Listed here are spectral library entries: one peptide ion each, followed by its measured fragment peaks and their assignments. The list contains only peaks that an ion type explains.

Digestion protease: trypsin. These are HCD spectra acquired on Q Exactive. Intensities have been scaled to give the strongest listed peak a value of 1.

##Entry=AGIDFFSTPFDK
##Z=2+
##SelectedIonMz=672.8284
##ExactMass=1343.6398
101.071 0.07 [a2]
120.081 0.67 [imm(F)]
129.066 0.10 [b2]
129.102 0.24 [y1-H2O]
130.086 0.09 [y1-NH3]
143.118 0.23 [internal-GI-CO]
147.113 0.19 [y1]
171.113 0.14 [internal-GI]
201.123 0.10 [internal-ID-CO]
217.133 0.12 [internal-PF-CO]
229.118 0.22 [internal-ID]
235.108 0.22 [internal-FS]
242.150 0.17 [b3]
245.128 0.15 [internal-PF]
262.139 0.30 [y2]
263.102 0.17 [internal-DF]
286.139 0.20 [internal-GID]
357.176 0.20 [b4]
360.155 0.25 [internal-PFD]
409.207 0.08 [y3]
488.250 0.07 [y4-H2O]
506.261 1.00 [y4]
607.308 0.14 [y5]
694.340 0.31 [y6]
841.408 0.37 [y7]
988.477 0.23 [y8]
1103.503 0.32 [y9]
Confidence: 99%